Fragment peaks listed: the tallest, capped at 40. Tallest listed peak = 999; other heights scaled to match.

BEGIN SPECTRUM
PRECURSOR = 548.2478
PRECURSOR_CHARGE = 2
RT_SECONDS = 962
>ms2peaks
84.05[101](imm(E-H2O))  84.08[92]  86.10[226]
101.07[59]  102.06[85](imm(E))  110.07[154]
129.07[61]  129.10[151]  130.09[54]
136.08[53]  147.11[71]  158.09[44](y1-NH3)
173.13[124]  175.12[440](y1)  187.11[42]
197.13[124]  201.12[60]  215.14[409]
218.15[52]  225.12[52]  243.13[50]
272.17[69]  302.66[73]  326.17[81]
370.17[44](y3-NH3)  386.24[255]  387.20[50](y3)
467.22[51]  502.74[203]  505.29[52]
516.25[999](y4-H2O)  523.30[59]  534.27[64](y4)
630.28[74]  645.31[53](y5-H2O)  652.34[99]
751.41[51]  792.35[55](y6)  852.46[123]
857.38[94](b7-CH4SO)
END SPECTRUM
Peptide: M[Oxidation]REEFPDR
Confidence: 0.99
Modified residues: oxidation on M1
Chemical formula: C45H70N14O16S
Theoretical neutral mass: 1094.4815 Da
Matched intensity: 40%
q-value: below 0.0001
Measured neutral mass: 1094.481 Da
Residues whose order the peaks leave open: M1-R2, P6-D7
Likely co-fragmented peptide: EITVEHPAAK/2 at m/z 547.80, with 147.11 -> y1, 218.15 -> y2, 243.13 -> b2, 386.24 -> y4, 523.30 -> y5, 652.34 -> y6, 751.41 -> y7, 852.46 -> y8

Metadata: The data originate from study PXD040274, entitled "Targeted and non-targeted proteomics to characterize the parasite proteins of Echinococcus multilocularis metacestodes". Sample: Echinococcus multilocularis. Vesicle tissue lysed in 8 M urea, reduced, alkylated, short SDS-PAGE, lane cut into five slices, in-gel trypsin digestion; nanoLC C18 40-min gradient on Q Exactive, data-dependent top-10 label-free acquisition. Recorded for this sample: material: metacestode vesicle tissue; method: nanoLC C18, Q Exactive, data-dependent label-free. The protein sample was treated with trypsin for digestion. Fragmentation by HCD.